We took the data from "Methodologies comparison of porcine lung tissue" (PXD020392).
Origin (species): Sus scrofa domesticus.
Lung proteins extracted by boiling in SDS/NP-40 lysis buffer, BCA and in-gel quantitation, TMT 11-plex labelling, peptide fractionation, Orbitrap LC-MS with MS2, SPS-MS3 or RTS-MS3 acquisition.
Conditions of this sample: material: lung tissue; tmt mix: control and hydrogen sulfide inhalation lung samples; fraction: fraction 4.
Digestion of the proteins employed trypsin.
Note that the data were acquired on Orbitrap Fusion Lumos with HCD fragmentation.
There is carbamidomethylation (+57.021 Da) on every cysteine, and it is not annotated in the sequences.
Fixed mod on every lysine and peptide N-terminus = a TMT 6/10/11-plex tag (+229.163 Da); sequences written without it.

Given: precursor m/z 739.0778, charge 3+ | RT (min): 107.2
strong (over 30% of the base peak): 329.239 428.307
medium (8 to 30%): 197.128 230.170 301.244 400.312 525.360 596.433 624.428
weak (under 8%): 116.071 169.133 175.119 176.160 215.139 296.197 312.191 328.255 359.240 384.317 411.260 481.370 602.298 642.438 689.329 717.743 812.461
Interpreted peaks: y1 +R = 175.119 | y3 +AI = 359.240 | y8 = 812.461 | b3 +EQD = 602.298 | b4 +S = 689.329 | prec-CH4SO^3+ = 717.743 | tag ion = 230.170
Potential peptides:
1. EQDSPLM[+15.9949]KPGALDAIR (probable, 90%)
Mods: oxidation on M7 | Theoretical neutral mass: 2214.2084 Da | Precursor error: +1.4 ppm | Matched intensity: 9% | Bonds covered: 5 of 15 | From protein: Reticulon (RTN1, A0A4X1WD33) | Organism: Sus scrofa | Precursor neutral mass: 2214.212 Da